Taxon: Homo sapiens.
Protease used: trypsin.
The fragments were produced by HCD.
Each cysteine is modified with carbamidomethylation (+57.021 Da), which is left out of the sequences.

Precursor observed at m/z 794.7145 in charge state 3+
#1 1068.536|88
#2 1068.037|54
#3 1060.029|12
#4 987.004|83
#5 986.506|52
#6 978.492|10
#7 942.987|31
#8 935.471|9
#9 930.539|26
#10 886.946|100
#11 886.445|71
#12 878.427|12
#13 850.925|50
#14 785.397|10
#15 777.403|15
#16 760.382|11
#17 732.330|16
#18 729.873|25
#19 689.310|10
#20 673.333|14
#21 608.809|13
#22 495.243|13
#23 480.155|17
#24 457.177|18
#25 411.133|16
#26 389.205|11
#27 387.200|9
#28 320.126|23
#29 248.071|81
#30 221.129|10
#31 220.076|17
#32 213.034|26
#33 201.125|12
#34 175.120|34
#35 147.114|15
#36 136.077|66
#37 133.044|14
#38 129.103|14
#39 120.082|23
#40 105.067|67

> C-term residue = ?
R, that is, arginine.

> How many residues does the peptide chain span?
It has 20 residues.

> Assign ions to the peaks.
[(175.120, "y1 +R"), (387.200, "y3 +PN[+0.9840]"), (777.403, "y6 +FSR"), (389.205, "y6²⁺"), (495.243, "y8²⁺ +PD"), (608.809, "y10²⁺ +LN"), (673.333, "y11²⁺ +E"), (729.873, "y12²⁺ +L"), (850.925, "y14²⁺ +NQ"), (886.445, "y15²⁺ +A"), (942.987, "y16²⁺ +L"), (986.506, "y17²⁺ +S"), (1068.037, "y18²⁺ +Y"), (248.071, "b2 +SC"), (411.133, "b3 +Y"), (760.382, "y6-NH3"), (785.397, "y13-NH3²⁺"), (480.155, "b4-H2O"), (220.076, "a2"), (201.125, "int SL"), (120.082, "Imm-F"), (133.044, "Imm-C(cam)"), (136.077, "Imm-Y"), (886.946, "y15²⁺+i"), (987.004, "y17²⁺+i"), (1068.536, "y18²⁺+i")]

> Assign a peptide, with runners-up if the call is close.
SCYSLANQLELNPDFSRPN[+0.9840]R (99%)

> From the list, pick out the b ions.
b2 and b3.